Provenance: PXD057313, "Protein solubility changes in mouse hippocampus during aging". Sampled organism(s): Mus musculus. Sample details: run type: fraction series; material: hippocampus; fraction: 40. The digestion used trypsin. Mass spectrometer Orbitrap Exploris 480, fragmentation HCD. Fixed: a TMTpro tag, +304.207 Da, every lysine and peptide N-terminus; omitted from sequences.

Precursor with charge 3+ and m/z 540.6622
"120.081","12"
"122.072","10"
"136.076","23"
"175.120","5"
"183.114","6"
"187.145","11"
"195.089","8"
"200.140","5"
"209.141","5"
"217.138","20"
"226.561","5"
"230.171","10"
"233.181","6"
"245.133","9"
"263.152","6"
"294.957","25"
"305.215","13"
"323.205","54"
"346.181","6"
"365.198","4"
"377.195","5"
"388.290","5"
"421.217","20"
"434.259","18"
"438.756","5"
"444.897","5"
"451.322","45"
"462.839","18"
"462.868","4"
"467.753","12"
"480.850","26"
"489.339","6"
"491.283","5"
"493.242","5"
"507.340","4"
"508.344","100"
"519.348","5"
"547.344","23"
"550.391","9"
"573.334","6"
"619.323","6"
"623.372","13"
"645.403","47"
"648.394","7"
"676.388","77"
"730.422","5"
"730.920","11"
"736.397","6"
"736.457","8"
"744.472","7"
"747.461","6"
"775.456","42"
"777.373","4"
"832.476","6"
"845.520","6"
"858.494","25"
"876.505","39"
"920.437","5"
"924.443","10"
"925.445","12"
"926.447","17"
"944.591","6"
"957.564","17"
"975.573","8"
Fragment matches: y_1 +K at 451.32, y_2 +G at 508.34, y_3 +H at 645.40, y_3++ at 323.21, y_4 +V at 744.47, y_5 +T at 845.52, y_6 +V at 944.59, b_1 +E at 434.26, b_2 +I at 547.34, b_3 +E at 676.39, b_4 +V at 775.46, b_5 +T at 876.51, b_6 +V at 975.57, b_5-H2O at 858.49, b_6-H2O at 957.56, a_2 at 519.35, a_3 at 648.39, a_4 at 747.46, internal HG at 195.09, cleaved tag at 305.22
Leading candidate: EIEVTVHGK (99%)
PTMs: only the fixed ones | Monoisotopic mass: 1618.9540 Da | Intensity explained: 57% | Backbone bonds with an ion: 8 of 8 | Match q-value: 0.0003 | Protein match: Dystrophin (Dmd, P11531) | Species: Mus musculus